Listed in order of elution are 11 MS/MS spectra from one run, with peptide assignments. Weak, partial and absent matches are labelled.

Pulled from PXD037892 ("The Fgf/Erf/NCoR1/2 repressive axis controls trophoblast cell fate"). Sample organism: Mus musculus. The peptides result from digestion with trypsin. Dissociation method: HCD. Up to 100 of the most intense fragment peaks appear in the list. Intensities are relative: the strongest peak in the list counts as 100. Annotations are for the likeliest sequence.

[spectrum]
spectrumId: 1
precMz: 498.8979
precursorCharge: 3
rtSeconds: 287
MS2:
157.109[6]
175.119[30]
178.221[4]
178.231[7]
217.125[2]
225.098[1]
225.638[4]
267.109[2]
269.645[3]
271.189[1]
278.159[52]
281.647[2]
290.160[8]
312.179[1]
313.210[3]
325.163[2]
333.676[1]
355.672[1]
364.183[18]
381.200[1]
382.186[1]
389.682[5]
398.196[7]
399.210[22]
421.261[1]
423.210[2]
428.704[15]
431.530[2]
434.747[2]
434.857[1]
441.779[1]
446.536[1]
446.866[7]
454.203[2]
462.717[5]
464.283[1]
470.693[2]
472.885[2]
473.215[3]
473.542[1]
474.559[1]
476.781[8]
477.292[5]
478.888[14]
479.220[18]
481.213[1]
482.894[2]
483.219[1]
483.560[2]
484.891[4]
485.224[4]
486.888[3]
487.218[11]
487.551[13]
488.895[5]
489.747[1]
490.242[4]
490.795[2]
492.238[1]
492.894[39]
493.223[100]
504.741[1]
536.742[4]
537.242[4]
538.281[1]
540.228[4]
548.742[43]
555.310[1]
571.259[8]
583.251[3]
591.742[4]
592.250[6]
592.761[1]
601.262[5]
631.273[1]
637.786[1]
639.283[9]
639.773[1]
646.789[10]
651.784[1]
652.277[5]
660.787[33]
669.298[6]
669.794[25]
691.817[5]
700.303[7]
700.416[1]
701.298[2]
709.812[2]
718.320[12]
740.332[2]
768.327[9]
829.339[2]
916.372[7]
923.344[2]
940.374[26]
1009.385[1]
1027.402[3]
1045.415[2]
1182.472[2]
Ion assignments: none made
Suggested sequence: unknown

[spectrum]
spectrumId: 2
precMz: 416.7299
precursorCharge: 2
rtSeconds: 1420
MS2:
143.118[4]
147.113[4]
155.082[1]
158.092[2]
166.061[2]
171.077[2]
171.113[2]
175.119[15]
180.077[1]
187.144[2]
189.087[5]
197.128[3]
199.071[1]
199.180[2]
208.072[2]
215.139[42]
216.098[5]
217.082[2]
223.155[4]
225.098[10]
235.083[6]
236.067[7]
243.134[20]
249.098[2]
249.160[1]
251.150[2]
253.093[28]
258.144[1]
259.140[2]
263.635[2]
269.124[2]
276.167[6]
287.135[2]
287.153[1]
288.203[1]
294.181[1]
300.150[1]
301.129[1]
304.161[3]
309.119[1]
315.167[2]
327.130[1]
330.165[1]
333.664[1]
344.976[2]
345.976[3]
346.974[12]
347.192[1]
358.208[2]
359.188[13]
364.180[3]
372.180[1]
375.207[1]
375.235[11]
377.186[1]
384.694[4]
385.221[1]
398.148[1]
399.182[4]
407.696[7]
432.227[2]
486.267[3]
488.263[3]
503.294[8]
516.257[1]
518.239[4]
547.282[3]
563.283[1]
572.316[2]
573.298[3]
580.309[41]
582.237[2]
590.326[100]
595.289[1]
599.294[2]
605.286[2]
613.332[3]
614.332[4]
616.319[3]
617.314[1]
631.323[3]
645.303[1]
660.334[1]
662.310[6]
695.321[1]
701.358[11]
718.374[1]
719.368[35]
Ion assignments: y1 = 175.119, y2 = 276.167, y3 = 375.235, y4 = 503.294, y5 = 590.326, y6 = 719.368, b2 = 243.134, b3 = 330.165, y1-NH3 = 158.092, y2-NH3 = 259.140, y3-NH3 = 358.208, y4-NH3 = 486.267, y5-H2O = 572.316, y5-NH3 = 573.298, y5-NH3²⁺ = 287.153, y6-H2O = 701.358, a2 = 215.139, ES-CO internal = 189.087, ES-H2O internal = 199.071, SQ internal = 216.098, ES internal = 217.082, SQV internal = 315.167
Suggested sequence: LESQVTR - firm
Cleavages seen: 6 of 6; Residues the ladder does not order: none

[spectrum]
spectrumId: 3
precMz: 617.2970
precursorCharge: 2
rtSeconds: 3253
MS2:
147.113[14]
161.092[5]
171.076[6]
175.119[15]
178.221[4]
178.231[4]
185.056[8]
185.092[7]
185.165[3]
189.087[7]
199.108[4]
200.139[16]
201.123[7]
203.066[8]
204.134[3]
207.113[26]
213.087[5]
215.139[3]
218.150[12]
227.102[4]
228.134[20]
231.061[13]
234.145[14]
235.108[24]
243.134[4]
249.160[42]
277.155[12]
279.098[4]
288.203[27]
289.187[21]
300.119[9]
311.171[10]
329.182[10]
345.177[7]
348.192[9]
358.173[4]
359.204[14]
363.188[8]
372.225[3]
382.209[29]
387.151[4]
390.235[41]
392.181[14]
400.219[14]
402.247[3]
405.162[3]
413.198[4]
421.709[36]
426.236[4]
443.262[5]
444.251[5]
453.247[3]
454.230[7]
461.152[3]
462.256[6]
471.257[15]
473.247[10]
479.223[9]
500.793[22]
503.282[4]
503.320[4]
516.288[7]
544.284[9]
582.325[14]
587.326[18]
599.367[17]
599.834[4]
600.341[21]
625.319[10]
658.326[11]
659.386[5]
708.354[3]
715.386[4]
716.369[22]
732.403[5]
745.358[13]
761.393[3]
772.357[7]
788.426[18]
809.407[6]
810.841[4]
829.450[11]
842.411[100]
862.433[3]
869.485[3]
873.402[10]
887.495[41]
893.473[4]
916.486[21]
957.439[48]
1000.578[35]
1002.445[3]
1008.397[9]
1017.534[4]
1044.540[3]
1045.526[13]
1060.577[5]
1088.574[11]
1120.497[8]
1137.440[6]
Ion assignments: y1 = 175.119, y3 = 359.204, y4 = 473.247, y5 = 544.284, y6 = 658.326, y7 = 745.358, y8 = 842.411, y8²⁺ = 421.709, y9 = 957.439, y9²⁺ = 479.223, y10 = 1120.497, b2 = 277.155, b3 = 392.181, y8-NH3²⁺ = 413.198, a2 = 249.160, DPS internal = 300.119
Suggested sequence: LYDPSNANPSR - firm
Cleavages seen: 9 of 10; Protein's organism: Mus musculus; Residues the ladder does not order: P9-S10

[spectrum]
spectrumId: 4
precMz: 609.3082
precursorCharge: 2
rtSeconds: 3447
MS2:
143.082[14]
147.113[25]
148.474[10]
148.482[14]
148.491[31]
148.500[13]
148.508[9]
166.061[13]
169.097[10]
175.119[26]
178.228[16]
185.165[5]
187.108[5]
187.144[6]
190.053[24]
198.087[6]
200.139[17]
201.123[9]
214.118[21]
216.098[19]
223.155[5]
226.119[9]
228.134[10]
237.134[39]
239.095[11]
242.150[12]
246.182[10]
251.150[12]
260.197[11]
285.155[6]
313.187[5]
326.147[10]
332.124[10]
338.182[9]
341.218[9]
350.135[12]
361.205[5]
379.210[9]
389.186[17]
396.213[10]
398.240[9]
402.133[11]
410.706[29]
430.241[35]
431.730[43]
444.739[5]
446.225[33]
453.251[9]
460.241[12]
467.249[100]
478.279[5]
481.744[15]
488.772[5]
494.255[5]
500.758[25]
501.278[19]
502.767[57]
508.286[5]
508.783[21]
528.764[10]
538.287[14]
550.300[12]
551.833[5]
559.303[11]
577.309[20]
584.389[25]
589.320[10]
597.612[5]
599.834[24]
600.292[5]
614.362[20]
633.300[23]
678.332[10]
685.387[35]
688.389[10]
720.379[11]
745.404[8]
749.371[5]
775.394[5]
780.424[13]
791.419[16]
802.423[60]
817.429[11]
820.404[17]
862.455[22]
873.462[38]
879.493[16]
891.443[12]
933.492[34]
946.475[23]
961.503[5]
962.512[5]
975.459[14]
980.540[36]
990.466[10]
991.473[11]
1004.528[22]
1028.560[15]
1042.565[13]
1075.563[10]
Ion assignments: y1 = 147.113, y4 = 460.241, y6 = 685.387, y9 = 1028.560, b1 = 190.053, b3-H2O = 402.133, p-CH4SO²⁺ = 577.309
Suggested sequence: [Acetyl]-M[Oxidation]ETLPKPSEK - tentative
Further peaks fit a co-eluting peptide: SGQEEVEVDVK (2+), giving y2 = 246.182, y3 = 361.205, y5 = 589.320, y6 = 688.389, y7 = 817.429, y8 = 946.475

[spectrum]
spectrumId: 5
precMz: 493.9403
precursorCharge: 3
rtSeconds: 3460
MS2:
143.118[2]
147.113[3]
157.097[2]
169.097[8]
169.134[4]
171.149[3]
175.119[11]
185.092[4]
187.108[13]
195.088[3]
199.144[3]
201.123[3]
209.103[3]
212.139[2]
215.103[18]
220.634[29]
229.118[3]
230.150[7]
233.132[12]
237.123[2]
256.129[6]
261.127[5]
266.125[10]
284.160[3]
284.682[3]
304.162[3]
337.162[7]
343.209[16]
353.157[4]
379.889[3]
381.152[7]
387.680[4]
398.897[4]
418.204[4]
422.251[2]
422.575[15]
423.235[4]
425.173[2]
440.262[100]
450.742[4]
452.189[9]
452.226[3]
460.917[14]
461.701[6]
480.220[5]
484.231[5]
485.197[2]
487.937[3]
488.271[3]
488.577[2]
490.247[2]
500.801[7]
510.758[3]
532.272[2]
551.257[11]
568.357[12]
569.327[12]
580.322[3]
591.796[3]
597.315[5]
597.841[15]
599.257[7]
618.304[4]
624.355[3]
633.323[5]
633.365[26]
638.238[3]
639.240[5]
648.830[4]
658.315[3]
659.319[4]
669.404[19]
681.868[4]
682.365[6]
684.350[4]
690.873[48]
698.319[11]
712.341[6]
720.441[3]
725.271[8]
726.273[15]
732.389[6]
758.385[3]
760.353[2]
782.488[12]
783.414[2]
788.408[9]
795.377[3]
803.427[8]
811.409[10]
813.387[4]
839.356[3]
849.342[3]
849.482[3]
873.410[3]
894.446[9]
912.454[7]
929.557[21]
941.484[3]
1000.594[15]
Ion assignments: y1 = 175.119, y3 = 343.209, y4 = 440.262, y4²⁺ = 220.634, y5 = 568.357, y5²⁺ = 284.682, y6 = 669.404, y7 = 782.488, y8 = 929.557, y9 = 1000.594, y9²⁺ = 500.801, y10²⁺ = 569.327, y11²⁺ = 597.841, y11³⁺ = 398.897, y12²⁺ = 633.365, y12³⁺ = 422.575, y13²⁺ = 690.873, y13³⁺ = 460.917, b2 = 215.103, b5 = 480.220, b6 = 551.257, b7 = 698.319, b8 = 811.409, b9 = 912.454, y4-H2O = 422.251, y4-NH3 = 423.235, y12-H2O²⁺ = 624.355, y13-H2O²⁺ = 681.868, y13-NH3²⁺ = 682.365, b9-H2O = 894.446, a2 = 187.108, a5 = 452.226, a8 = 783.414, p-H2O³⁺ = 487.937, PA internal = 169.097, GH internal = 195.088, HA internal = 209.103, TK-H2O internal = 212.139, TK internal = 230.150, AGH internal = 266.125, AGHA internal = 337.162, DAGH internal = 381.152, p-H2O³⁺ isotope = 488.271
Suggested sequence: VDAGHAFLTKPPAR - firm
Cleavages seen: 12 of 13; Protein's organism: Mus musculus; Residues the ladder does not order: P12-A13

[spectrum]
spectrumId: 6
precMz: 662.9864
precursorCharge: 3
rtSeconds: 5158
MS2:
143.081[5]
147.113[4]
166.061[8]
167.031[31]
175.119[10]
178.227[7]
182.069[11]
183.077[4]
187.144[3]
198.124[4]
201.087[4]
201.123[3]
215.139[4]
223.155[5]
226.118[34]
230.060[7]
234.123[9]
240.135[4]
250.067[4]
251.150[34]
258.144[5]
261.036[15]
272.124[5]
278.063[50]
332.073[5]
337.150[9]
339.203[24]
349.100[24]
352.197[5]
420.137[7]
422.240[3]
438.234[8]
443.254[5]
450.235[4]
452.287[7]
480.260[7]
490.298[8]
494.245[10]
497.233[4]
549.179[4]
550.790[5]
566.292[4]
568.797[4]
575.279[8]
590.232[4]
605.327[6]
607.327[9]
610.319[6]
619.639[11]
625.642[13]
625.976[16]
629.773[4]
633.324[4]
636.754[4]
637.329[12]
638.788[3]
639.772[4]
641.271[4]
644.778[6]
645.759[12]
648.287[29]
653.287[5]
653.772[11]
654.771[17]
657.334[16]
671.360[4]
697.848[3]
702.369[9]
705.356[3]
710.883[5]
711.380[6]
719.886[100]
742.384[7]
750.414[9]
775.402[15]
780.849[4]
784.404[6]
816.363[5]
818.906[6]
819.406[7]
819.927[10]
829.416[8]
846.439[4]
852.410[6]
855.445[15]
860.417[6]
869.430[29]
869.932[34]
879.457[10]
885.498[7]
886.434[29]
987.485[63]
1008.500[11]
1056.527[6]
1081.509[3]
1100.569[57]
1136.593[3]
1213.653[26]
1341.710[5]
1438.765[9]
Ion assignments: y1 = 175.119, y4 = 490.298, y5 = 605.327, y6 = 742.384, y7 = 829.416, y8 = 886.434, y9 = 987.485, y9²⁺ = 494.245, y10 = 1100.569, y10²⁺ = 550.790, y11 = 1213.653, y11²⁺ = 607.327, y12 = 1341.710, y12²⁺ = 671.360, y13 = 1438.765, y13²⁺ = 719.886, y14²⁺ = 784.404, y15²⁺ = 819.927, y16²⁺ = 855.445, b2 = 278.063, b3 = 349.100, b4 = 420.137, b5 = 549.179, y13-H2O²⁺ = 710.883, y14-H2O²⁺ = 775.402, y16-H2O²⁺ = 846.439, b2-NH3 = 261.036, b3-NH3 = 332.073, a2 = 250.067, AA internal = 143.081, AE-H2O internal = 183.077, IT-CO internal = 187.144, PQ-CO internal = 198.124, AE internal = 201.087, IT internal = 215.139, PQ internal = 226.118, AAE internal = 272.124, PQI internal = 339.203, PQII internal = 452.287, y13-H2O²⁺ isotope = 711.380
Suggested sequence: C[Methylthio]QAAEPQIITGSHDTTIR - firm
Cleavages seen: 14 of 17; Protein's organism: Mus musculus; Residues the ladder does not order: C1-Q2, T15-I17

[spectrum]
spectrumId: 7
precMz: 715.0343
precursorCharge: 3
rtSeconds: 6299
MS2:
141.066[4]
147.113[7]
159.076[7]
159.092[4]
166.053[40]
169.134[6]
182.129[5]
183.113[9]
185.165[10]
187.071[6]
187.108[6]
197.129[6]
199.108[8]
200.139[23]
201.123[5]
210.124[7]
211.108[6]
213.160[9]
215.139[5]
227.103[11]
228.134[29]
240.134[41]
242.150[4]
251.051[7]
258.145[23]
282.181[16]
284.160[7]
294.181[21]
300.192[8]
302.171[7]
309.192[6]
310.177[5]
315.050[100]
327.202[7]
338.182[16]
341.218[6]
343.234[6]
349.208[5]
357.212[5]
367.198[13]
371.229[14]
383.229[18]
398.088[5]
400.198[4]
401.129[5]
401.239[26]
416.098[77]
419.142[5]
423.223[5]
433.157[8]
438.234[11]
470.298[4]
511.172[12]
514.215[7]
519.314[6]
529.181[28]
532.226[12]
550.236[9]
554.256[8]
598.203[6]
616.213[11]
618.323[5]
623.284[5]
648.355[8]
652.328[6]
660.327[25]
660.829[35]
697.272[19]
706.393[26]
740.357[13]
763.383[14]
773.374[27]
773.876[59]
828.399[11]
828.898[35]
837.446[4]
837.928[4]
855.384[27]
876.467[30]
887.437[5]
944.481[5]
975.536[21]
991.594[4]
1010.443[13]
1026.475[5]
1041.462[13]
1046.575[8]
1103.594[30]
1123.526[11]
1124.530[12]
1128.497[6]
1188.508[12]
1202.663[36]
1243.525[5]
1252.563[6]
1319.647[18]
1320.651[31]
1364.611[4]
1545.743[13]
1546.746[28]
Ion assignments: y1 = 147.113, y2 = 294.181, y5 = 652.328, y8 = 1010.443, y9 = 1123.526, y11 = 1319.647, y11²⁺ = 660.327, y13 = 1545.743, y13²⁺ = 773.374, b2 = 159.076, b3 = 258.145, b4 = 371.229, b5 = 470.298, y14-H2O²⁺ = 828.399, y14-NH3²⁺ = 828.898, b2-H2O = 141.066, b3-H2O = 240.134, a4 = 343.234, y11²⁺ isotope = 660.829, y9 isotope = 1124.530
Suggested sequence: GTVIVQPEPVLNEDKDDFK - firm
Cleavages seen: 11 of 18; Protein's organism: Mus musculus; Residues the ladder does not order: G1-T2, P7-E8, P9-V10, N12-D14, K15-D17
Further peaks fit a co-eluting peptide: QVVGAVIDEGLTTK (2+), giving b2 = 228.134, b3 = 327.202, y3 = 349.208, y5 = 519.314, y6 = 648.355, y7 = 763.383, y8 = 876.467, y9 = 975.536, y10 = 1046.575, y11 = 1103.594, y12 = 1202.663

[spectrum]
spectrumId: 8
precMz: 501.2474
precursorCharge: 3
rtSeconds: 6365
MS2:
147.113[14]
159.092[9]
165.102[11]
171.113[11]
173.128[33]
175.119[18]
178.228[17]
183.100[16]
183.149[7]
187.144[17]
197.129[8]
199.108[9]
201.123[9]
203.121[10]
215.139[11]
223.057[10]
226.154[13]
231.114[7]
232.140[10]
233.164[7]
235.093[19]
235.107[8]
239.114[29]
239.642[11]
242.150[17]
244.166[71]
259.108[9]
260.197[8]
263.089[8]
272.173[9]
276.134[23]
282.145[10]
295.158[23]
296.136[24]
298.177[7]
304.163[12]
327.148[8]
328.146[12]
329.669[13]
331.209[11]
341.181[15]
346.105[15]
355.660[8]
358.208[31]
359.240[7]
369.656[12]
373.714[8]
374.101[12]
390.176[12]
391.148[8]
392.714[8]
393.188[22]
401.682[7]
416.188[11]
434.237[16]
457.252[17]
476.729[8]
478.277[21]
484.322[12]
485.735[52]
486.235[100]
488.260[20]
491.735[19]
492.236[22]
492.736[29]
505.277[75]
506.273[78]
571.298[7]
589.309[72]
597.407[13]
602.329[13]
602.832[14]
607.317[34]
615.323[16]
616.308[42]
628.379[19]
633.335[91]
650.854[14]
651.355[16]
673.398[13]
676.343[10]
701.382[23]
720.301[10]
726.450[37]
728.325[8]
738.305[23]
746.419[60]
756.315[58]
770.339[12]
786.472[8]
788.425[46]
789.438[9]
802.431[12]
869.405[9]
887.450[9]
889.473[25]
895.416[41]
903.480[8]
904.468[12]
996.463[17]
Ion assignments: y1 = 147.113, y2 = 244.166, y3 = 358.208, y4 = 505.277, y5 = 633.335, y6 = 746.419, y6²⁺ = 373.714, y7 = 895.416, y8 = 996.463, b2 = 239.114, b3 = 296.136, b4 = 393.188, b5 = 506.273, b6 = 607.317, b6²⁺ = 304.163, b7 = 756.315, b8 = 869.405, y2-H2O = 226.154, y3-NH3 = 341.181, y5-NH3 = 616.308, b5-H2O = 488.260, b6-H2O = 589.309, b6-H2O²⁺ = 295.158, b7-H2O = 738.305, b7-H2O²⁺ = 369.656, a5 = 478.277, a7 = 728.325, IT-CO internal = 187.144, IT-H2O internal = 197.129, IT internal = 215.139, C[Methylthio]L-CO internal = 235.093, LQ internal = 242.150, C[Methylthio]L internal = 263.089, QF internal = 276.134, QFN internal = 390.176, C[Methylthio]LQ internal = 391.148
Suggested sequence: HTGPITC[Methylthio]LQFNPK - firm
Cleavages seen: 11 of 12; Protein's organism: Mus musculus; Residues the ladder does not order: H1-T2

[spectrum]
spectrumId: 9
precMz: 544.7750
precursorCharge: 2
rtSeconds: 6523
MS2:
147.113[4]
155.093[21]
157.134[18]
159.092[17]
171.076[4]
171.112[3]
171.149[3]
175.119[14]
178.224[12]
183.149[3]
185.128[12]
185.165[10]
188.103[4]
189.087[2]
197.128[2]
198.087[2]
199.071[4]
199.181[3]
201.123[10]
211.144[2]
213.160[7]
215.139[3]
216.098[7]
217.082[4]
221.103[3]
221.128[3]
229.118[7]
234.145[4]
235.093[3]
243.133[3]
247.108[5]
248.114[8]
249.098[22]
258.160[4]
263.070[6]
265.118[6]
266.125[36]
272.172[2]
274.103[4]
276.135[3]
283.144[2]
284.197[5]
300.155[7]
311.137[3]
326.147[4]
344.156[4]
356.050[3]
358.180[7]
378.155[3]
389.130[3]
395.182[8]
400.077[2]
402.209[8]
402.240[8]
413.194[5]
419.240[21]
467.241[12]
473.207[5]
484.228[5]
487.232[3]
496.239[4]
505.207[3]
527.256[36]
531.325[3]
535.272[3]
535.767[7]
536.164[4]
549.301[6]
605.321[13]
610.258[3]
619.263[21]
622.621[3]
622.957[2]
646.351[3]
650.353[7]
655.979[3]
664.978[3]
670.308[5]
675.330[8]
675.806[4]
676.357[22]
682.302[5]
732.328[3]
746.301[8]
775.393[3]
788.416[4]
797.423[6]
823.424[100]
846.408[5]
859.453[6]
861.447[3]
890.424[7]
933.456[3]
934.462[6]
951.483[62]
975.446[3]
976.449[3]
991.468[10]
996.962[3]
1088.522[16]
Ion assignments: y1 = 175.119, y3 = 419.240, y4 = 605.321, y5 = 676.357, y6 = 823.424, y7 = 951.483, b2 = 266.125, b3 = 413.194, b4 = 484.228, b5 = 670.308, y7-NH3 = 934.462, b2-H2O = 248.114, b2-NH3 = 249.098, b3-H2O = 395.182, p-H2O²⁺ = 535.767, QF internal = 276.135, imm. W = 159.092
Suggested sequence: HQFAWPFR - firm
Cleavages seen: 6 of 7; Protein's organism: Mus musculus; Residues the ladder does not order: P6-F7

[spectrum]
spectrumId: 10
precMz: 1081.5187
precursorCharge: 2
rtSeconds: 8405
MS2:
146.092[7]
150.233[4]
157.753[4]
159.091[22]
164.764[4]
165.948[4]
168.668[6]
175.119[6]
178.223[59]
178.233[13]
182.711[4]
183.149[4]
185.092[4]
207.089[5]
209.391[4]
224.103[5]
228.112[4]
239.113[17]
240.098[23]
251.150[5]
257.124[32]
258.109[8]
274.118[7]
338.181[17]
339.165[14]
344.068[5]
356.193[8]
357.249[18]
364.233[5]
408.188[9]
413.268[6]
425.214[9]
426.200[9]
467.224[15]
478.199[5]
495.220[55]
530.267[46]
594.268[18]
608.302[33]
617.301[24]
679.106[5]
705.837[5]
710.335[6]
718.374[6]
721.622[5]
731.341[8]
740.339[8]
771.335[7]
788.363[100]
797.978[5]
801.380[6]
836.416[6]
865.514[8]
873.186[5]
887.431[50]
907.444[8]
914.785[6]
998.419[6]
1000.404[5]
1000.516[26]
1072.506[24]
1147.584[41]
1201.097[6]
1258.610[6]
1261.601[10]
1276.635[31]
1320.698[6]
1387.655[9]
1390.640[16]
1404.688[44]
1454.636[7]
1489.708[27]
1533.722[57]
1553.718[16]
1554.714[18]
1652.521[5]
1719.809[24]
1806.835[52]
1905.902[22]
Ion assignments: y1 = 175.119, y6 = 530.267, y7 = 617.301, y8 = 731.341, y9 = 788.363, y10 = 887.431, y11 = 1000.516, y12 = 1147.584, y13 = 1276.635, y14 = 1404.688, y15 = 1533.722, y16 = 1719.809, y17 = 1806.835, y18 = 1905.902, b2 = 257.124, b3 = 356.193, y9-NH3 = 771.335, y13-H2O = 1258.610, y14-NH3 = 1387.655, b2-H2O = 239.113, b2-NH3 = 240.098, b3-H2O = 338.181, b3-NH3 = 339.165, b4-H2O = 425.214, b4-NH3 = 426.200, b6-H2O = 740.339, b8-NH3 = 998.419, p-H2O²⁺ = 1072.506, SP internal = 185.092, EQ internal = 258.109, SW internal = 274.118, imm. W = 159.091
Suggested sequence: QQVSWEQEFLVGNSPGGSGR - firm
Cleavages seen: 14 of 19; Protein's organism: Mus musculus; Residues the ladder does not order: P15-G19

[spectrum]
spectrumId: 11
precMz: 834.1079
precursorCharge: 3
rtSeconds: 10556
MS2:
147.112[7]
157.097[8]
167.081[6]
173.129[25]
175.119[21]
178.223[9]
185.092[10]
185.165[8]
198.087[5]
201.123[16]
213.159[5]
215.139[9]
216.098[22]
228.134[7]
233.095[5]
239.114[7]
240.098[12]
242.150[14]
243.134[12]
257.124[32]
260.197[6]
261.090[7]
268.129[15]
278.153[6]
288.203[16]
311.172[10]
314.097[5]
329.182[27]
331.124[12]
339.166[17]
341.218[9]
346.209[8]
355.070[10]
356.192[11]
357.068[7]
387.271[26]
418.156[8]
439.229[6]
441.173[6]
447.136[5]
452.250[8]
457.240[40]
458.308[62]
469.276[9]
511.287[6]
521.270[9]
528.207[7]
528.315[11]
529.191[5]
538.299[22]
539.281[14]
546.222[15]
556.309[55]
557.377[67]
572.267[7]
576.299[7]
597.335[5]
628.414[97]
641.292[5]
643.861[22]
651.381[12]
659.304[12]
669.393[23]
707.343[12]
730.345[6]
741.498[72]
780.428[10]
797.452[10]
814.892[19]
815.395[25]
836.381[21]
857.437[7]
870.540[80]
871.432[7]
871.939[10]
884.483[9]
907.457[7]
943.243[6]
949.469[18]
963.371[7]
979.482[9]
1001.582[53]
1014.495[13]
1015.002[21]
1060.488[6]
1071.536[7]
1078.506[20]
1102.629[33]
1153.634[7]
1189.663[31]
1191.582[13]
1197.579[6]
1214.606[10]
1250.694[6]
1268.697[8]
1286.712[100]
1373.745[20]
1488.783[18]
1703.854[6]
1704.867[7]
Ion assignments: y1 = 175.119, y2 = 288.203, y3 = 387.271, y4 = 458.308, y5 = 557.377, y6 = 628.414, y7 = 741.498, y8 = 870.540, y9 = 1001.582, y10 = 1102.629, y11 = 1189.663, y12 = 1286.712, y12²⁺ = 643.861, y13 = 1373.745, y14 = 1488.783, y16 = 1703.854, b2 = 201.123, b3 = 329.182, b4 = 457.240, b5 = 556.309, b6 = 669.393, b7 = 797.452, b8 = 884.483, b11 = 1214.606, y12-H2O = 1268.697, y17-H2O²⁺ = 907.457, b3-H2O = 311.172, b4-H2O = 439.229, b5-H2O = 538.299, b5-NH3 = 539.281, b6-H2O = 651.381, b7-NH3 = 780.428, b11-NH3 = 1197.579, a2 = 173.129, a5 = 528.315, SP-CO internal = 157.097, SP-H2O internal = 167.081, SP internal = 185.092, VL-CO internal = 185.165, QS-H2O internal = 198.087, VL internal = 213.159, EL-CO internal = 215.139, QS internal = 216.098, QV internal = 228.134, TM internal = 233.095, IQ internal = 242.150, EL internal = 243.134, QQ internal = 257.124, ME internal = 261.090, SQD internal = 331.124, QVL internal = 341.218, QQV internal = 356.192, SQDS internal = 418.156, IQQV internal = 469.276, PSTME internal = 546.222, PSTMEL internal = 659.304, y16 isotope = 1704.867
Suggested sequence: SIQQVLQSQDSPSTMELAVAVLR - firm
Cleavages seen: 21 of 22; Protein's organism: Mus musculus; Residues the ladder does not order: S1-I2